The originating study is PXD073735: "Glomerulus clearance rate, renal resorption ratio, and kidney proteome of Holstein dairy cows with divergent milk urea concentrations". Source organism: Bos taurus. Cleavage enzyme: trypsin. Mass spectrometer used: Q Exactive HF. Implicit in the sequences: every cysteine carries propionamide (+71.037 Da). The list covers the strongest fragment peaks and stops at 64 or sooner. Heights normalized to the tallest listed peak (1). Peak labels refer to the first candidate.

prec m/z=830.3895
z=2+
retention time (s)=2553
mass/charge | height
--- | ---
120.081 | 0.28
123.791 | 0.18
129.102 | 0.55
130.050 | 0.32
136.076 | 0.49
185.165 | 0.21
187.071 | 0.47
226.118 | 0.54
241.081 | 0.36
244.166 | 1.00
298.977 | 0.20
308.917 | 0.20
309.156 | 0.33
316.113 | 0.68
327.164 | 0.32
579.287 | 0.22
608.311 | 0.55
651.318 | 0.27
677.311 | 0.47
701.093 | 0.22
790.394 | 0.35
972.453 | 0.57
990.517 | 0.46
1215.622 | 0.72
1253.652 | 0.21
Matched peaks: 244.166 = y2, 677.311 = y7, 790.394 = y8, 990.517 = y10, 1215.622 = y12, 608.311 = y12^2+, 130.050 = b1, 316.113 = b3, 129.102 = y1-H2O, 241.081 = b2-H2O, 187.071 = EG internal, 226.118 = PQ internal, 309.156 = PQT-H2O internal, 327.164 = PQT internal
Proposed peptides:
#1 [Acetyl]-SEGEPQTVLSSGSDPK (very likely)
Formula: C68H110N18O30 | Calculated monoisotopic mass: 1658.7635 Da | Precursor mass error: +0.6 ppm | Intensity explained: 70% | Bond coverage: 7 of 15 | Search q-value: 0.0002 | Protein match: Nuclear receptor-binding protein (NRBP1, A0AAA9S957) | Residues: 2-17 | Organism: Bos taurus | Measured neutral mass: 1658.764 Da